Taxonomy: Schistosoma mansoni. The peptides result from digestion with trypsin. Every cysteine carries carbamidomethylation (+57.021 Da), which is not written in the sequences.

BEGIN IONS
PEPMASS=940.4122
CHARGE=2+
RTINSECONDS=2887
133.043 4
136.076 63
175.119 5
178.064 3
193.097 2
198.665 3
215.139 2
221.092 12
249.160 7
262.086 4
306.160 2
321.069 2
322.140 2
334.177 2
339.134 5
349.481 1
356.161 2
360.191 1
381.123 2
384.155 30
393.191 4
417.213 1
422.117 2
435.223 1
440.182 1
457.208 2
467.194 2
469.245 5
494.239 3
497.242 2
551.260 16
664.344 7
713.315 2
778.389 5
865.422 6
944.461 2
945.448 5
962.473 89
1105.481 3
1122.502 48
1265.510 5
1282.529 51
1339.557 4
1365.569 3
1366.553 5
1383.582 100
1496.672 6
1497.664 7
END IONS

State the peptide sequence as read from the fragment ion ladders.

The precursor ion (m/z 940.4122, charge 2+) has a neutral mass of 1878.810 Da.

y ions: C-terminus first, starting mass water plus a proton (19.018):
y1 175.119: +156.101 = R
y2 306.160: +131.041 = M
y3 393.191: +87.031 = S
y4 494.239: +101.048 = T
y5 551.260: +57.021 = G
y6 664.344: +113.084 = L/I
y7 778.389: +114.045 = N
y8 865.422: +87.033 = S
y9 962.473: +97.051 = P
y10 1122.502: +160.029 = C(+57.02)
y11 1282.529: +160.027 = C(+57.02)
y12 1383.582: +101.053 = T
y13 1496.672: +113.090 = L/I
End of the y ladder to MH+: 383.15 = an unassigned stretch

b series, read from the N-terminus, beginning at a proton (1.007):
b2 221.092: +220.085 = possibly G + Y (order not shown)
b3 384.155: +163.063 = Y
b4 497.242: +113.087 = L/I

Putting the steps together: <220.085>YLTCCPSNLGTSMR. This is not a full sequence. Any L could be I.

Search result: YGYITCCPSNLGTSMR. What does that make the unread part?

220.085: YG, 220.085 by calculation
Calculated mass 1878.806 Da; observed 1878.810 Da.

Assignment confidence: confident, 99%
What each peak is:
m/z 175.119: y1
m/z 306.160: y2
m/z 393.191: y3
m/z 494.239: y4
m/z 551.260: y5
m/z 664.344: y6
m/z 778.389: y7
m/z 865.422: y8
m/z 962.473: y9
m/z 1122.502: y10
m/z 1282.529: y11
m/z 1383.582: y12
m/z 1496.672: y13
m/z 221.092: b2
m/z 384.155: b3
m/z 497.242: b4
m/z 944.461: y9-H2O
m/z 945.448: y9-NH3
m/z 1105.481: y10-NH3
m/z 1265.510: y11-NH3
m/z 1365.569: y12-H2O
m/z 1366.553: y12-NH3
m/z 193.097: a2
m/z 356.161: a3
m/z 469.245: a4
m/z 215.139: internal-IT
m/z 262.086: internal-TC
m/z 321.069: internal-CC
m/z 334.177: internal-GYI
m/z 422.117: internal-TCC
m/z 435.223: internal-GYIT
m/z 133.043: C(cam) immonium
m/z 136.076: Y immonium
m/z 1497.664: y13 isotope